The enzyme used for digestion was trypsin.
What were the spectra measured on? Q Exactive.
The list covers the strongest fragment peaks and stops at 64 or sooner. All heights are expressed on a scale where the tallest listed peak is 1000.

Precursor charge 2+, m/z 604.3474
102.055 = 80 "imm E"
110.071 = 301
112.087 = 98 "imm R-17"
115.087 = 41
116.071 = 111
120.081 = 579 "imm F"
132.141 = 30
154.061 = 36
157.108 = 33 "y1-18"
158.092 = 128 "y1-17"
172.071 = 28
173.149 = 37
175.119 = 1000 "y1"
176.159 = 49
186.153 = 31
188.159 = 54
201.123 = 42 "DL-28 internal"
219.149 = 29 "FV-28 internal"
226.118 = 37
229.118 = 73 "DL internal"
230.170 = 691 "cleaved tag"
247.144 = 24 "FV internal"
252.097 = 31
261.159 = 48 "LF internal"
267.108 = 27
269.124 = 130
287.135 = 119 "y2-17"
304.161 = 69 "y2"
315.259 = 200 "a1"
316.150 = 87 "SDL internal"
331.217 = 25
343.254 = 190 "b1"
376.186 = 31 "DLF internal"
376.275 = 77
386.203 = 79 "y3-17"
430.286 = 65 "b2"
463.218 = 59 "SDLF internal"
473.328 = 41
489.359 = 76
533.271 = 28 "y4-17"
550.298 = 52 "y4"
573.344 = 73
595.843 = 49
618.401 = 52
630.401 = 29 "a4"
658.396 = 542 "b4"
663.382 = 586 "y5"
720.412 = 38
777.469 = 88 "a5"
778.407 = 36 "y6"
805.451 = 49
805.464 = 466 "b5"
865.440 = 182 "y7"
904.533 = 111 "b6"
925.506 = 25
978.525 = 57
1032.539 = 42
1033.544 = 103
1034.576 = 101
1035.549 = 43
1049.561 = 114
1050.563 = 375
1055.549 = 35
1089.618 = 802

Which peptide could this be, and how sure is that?
[TMT6plex]-ISDLFVER
Estimated probability: 99%
Lower-ranked matches: none